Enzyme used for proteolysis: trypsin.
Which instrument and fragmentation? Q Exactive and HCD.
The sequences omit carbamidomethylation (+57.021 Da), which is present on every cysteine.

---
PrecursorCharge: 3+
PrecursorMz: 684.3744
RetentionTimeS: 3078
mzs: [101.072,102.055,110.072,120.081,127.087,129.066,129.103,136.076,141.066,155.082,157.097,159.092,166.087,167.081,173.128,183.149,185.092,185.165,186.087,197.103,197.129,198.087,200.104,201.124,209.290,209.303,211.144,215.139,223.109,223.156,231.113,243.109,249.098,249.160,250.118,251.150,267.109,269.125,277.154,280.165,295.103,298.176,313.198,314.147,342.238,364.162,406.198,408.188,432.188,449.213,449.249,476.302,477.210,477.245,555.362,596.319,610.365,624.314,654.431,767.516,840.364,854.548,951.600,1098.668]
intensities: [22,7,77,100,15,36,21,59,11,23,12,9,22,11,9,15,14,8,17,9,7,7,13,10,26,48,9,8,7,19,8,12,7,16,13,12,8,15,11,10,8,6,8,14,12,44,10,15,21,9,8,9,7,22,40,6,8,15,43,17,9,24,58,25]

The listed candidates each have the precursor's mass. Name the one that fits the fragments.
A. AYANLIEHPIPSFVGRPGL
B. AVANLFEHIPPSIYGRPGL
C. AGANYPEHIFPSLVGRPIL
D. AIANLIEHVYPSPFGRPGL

Choice C (AGANYPEHIFPSLVGRPIL).

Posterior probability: 0.99
Fragment annotation: {"101.07": "a2", "102.06": "imm. E", "110.07": "imm. H", "120.08": "imm. F", "129.07": "b2", "129.10": "int(VG-CO)", "136.08": "imm. Y", "157.10": "int(VG)", "167.08": "int(PS-H2O)", "173.13": "int(SL-CO)", "183.15": "int(PI-CO)", "185.09": "int(PS)", "186.09": "int(AN)", "200.10": "b3", "201.12": "int(SL)", "211.14": "int(PI)", "223.16": "int(HI-CO)", "243.11": "int(GAN)", "249.10": "int(EH-H2O)", "251.15": "int(HI)", "267.11": "int(EH)", "280.17": "int(PSL-H2O)", "298.18": "int(PSL)", "313.20": "int(VGR)", "314.15": "b4", "342.24": "y3", "364.16": "int(PEH)", "449.21": "a5", "476.30": "y9²⁺", "477.21": "b5", "477.25": "int(PEHI)", "555.36": "y5", "610.37": "int(PSLVGR)", "624.31": "int(PEHIF)", "654.43": "y6", "767.52": "y7", "840.36": "b8", "854.55": "y8", "951.60": "y9", "1098.67": "y10"}